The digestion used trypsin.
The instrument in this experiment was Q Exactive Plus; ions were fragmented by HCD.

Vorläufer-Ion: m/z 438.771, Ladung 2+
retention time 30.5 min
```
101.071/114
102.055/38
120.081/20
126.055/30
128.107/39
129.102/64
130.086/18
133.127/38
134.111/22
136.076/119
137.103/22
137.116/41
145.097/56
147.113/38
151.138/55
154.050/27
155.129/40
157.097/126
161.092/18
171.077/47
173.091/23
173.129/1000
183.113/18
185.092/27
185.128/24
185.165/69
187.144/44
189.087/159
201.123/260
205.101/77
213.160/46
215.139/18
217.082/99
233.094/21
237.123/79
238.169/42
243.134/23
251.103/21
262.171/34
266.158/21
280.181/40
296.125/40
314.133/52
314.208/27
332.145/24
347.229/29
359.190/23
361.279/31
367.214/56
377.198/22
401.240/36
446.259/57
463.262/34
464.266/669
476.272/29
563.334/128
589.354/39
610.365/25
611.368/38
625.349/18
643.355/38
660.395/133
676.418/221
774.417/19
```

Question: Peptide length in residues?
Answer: Length: 8 residues.

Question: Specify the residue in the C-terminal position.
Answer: K = lysine.

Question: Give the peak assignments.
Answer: y1 +K(+4) = 151.14 | y2 +E = 280.18 | y3 +S = 367.21 | y4 +P = 464.27 | y5 +V = 563.33 | y6 +I = 676.42 | b2 +TV = 201.12 | b3 +I = 314.21 | y1-H2O = 133.13 | y1-NH3 = 134.11 | y2-H2O = 262.17 | y4-H2O = 446.26 | b2-H2O = 183.11 | a2 = 173.13 | int(PS-CO) = 157.10 | int(PS) = 185.09 | int(VI-CO) = 185.17 | int(SE-CO) = 189.09 | int(VI) = 213.16 | int(SE) = 217.08 | int(PSE-H2O) = 296.13 | int(PSE) = 314.13 | E immonium = 102.06

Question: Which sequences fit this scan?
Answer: TVIVPSEK(+4)
Confidence in the match: very high, 99%

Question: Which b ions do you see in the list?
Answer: b2 and b3.

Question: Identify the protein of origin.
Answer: Rho GTPase-activating protein 21 (ARHGAP21, Q5T5U3), residues 273 to 280.